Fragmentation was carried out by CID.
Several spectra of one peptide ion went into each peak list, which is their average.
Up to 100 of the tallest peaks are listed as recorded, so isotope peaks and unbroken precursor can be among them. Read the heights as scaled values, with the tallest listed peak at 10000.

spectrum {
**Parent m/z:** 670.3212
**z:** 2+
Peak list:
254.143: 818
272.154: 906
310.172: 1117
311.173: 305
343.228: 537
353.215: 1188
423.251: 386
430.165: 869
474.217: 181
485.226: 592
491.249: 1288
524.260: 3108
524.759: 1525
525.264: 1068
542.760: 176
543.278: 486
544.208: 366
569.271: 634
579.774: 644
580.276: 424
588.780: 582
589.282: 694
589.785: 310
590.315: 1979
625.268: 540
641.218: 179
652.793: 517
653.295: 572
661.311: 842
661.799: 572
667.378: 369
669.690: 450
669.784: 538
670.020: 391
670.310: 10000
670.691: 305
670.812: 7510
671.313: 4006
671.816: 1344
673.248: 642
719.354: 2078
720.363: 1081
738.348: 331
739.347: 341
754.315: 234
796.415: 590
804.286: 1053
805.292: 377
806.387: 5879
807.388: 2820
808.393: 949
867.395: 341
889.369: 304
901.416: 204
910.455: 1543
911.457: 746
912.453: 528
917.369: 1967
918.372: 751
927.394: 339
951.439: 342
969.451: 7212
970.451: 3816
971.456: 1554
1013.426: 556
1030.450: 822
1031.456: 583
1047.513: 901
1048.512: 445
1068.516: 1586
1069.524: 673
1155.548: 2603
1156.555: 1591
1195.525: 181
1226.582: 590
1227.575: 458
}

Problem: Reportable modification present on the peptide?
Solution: No modifications to list.

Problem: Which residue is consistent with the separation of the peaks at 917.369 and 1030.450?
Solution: The distance between the peaks is 113.081, which fits the residue mass of leucine or isoleucine (L/I), 113.084.

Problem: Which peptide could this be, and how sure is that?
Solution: YEHNEMLLYK (confident)

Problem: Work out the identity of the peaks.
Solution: y2 at 310.172, y3 at 423.251, y5 at 667.378, y6 at 796.415, y7 at 910.455, y8 at 1047.513, y8 2+ at 524.260, y9 2+ at 588.780, b3 at 430.165, b4 at 544.208, b5 at 673.248, b6 at 804.286, b7 at 917.369, b8 at 1030.450, y9-H2O 2+ at 579.774, b8-NH3 at 1013.426, a7 at 889.369, parent-H2O 2+ at 661.311, parent-NH3 2+ at 661.799, parent 2+ at 670.310, y2 isotope at 311.173, y8 2+ isotope at 524.759, y8 2+ 2nd isotope at 525.264, y9-H2O 2+ isotope at 580.276, y9 2+ isotope at 589.282, y9 2+ 2nd isotope at 589.785, parent 2+ isotope at 670.812, parent 2+ 2nd isotope at 671.313, parent 2+ 3rd isotope at 671.816, b6 isotope at 805.292, y7 isotope at 911.457, y7 2nd isotope at 912.453, b7 isotope at 918.372, b8 isotope at 1031.456, y8 isotope at 1048.512

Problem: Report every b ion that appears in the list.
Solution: b3, b4, b5, b6, b7 and b8.

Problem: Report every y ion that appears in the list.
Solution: y2, y3, y5, y6, y7, y8 and y9.